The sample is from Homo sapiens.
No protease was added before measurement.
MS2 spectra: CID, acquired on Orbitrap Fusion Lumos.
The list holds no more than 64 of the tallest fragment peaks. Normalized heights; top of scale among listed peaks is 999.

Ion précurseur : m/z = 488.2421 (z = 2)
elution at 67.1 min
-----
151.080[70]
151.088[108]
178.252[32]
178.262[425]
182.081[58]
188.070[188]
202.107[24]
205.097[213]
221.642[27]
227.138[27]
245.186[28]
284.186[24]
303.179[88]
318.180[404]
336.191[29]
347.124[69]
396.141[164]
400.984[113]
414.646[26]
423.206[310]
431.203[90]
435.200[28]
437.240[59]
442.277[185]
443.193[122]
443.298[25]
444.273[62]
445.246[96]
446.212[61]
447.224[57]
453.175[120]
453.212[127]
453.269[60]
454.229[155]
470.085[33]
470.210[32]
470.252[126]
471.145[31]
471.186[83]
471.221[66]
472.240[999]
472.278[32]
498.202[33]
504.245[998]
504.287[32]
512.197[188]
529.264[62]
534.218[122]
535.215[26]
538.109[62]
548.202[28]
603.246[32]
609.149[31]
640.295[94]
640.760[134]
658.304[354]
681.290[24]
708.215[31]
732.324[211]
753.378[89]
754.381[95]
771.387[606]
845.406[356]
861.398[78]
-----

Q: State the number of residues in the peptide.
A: The peptide has 9 residues.

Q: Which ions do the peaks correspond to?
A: 205.097: y1, 318.180: y2, 447.224: y3, 504.245: y4, 472.240: b5, 529.264: b6, 658.304: b7, 771.387: b8, 454.229: b5-H2O, 640.295: b7-H2O, 753.378: b8-H2O

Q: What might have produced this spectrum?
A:
  VESGVGELW	almost certain

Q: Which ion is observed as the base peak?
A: At m/z 472.240: b5, corresponding to the first 5 residues (VESGV), charge 1+.